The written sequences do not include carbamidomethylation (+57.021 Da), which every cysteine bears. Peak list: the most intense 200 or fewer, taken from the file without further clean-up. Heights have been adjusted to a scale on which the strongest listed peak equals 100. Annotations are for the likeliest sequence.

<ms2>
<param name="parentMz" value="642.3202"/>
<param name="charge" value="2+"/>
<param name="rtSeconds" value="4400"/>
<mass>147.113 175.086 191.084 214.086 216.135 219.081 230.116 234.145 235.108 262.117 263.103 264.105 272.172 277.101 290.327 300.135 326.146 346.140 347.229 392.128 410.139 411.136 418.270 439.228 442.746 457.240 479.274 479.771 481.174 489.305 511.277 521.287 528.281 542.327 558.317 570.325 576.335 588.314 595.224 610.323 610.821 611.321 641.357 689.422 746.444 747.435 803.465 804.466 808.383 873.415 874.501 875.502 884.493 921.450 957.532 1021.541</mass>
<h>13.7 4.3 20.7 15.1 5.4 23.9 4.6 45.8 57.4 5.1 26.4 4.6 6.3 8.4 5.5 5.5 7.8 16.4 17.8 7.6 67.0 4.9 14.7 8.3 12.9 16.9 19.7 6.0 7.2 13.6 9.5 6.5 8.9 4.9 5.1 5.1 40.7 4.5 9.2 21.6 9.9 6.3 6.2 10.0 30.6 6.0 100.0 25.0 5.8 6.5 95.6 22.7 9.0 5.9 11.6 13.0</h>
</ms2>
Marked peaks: 147.113 (y1+ +K) | 234.145 (y2+ +S) | 347.229 (y3+ +I) | 418.270 (y4+ +A) | 489.305 (y5+ +A) | 576.335 (y6+ +S) | 689.422 (y7+ +I) | 746.444 (y8+ +G) | 803.465 (y9+ +G) | 874.501 (y10+ +A) | 1021.541 (y11+ +M[Oxidation]) | 511.277 (y11++) | 263.103 (b2+ +DF) | 410.139 (b3+ +M[Oxidation]) | 481.174 (b4+ +A) | 595.224 (b6+ +GG) | 216.135 (y2-H2O+) | 558.317 (y6-H2O+) | 957.532 (y11-CH4SO+) | 479.274 (y11-CH4SO++) | 346.140 (b3-CH4SO+) | 392.128 (b3-H2O+) | 873.415 (b10-CH4SO+) | 235.108 (a2+) | 610.323 (prec-CH4SO++) | 191.084 (int(M[Oxidation]A-CO)) | 219.081 (int(M[Oxidation]A)) | 230.116 (int(SAA)) | 264.105 (b2+ isotope) | 479.771 (y11-CH4SO++ isotope) | 610.821 (prec-CH4SO++ isotope) | 611.321 (prec-CH4SO++ 2nd isotope) | 804.466 (y9+ isotope) | 875.502 (y10+ isotope)
Proposed peptides:
1. DFM[Oxidation]AGGISAAISK - very strong, 99%
Mods: oxidation on M3; Chemical formula: C55H90N14O19S; Precursor error: +2.4 ppm; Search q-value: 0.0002; Source protein: ADP/ATP translocase (RvY_02602-1, A0A1D1UVF0); Position in protein: 13-25; Species: Ramazzottius varieornatus; Measured neutral mass: 1282.626 Da

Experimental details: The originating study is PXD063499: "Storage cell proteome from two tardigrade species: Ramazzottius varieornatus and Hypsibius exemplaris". Species in the dataset: Ramazzottius varieornatus and Hypsibius exemplaris. The sample: material: storage cells; treatment: starved 48 h. The proteins were cleaved with trypsin. MS2 spectra: HCD, acquired on Orbitrap Exploris 480.